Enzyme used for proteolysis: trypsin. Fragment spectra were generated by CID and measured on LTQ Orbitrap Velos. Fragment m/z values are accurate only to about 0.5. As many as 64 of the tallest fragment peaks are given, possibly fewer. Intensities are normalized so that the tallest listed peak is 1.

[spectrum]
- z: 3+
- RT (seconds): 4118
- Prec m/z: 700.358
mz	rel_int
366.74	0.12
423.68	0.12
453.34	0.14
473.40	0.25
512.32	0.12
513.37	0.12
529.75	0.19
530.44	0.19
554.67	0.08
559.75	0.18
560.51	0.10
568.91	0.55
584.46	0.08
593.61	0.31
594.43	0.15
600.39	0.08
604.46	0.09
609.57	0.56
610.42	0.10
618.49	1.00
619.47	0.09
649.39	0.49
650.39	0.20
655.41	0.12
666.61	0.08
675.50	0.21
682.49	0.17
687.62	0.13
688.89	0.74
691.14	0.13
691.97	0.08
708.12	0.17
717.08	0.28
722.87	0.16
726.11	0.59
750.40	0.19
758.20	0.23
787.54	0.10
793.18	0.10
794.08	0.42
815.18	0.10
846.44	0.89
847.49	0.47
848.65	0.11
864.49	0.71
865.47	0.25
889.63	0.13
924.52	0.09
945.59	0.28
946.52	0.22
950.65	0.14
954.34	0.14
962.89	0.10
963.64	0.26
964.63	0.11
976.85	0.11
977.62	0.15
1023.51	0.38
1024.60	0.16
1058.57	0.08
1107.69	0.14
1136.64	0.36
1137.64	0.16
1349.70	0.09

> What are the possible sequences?
KTYDSGNTGVLVNTPVMFR
Assignment confidence: 0.99

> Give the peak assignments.
y3 = 453.34; b10^2+ = 512.32; b11^2+ = 568.91; b12-18^2+ = 609.57; b12^2+ = 618.49; y5 = 649.39; y5 M+1 = 650.39; b13-18^2+ = 666.61; b13^2+ = 675.50; b14-18^2+ = 717.08; b14^2+ = 726.11; y6 = 750.40; b16-18^2+ = 815.18; y7-18 = 846.44; y7-18 M+1 = 847.49; y7 = 864.49; y7 M+1 = 865.47; b17^2+ = 889.63; b9 = 924.52; y8 = 963.64; y8 M+1 = 964.63; b10 = 1023.51; b10 M+1 = 1024.60; b11 = 1136.64; b11 M+1 = 1137.64; b13 = 1349.70

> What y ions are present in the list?
y3, y5, y6, y7 and y8.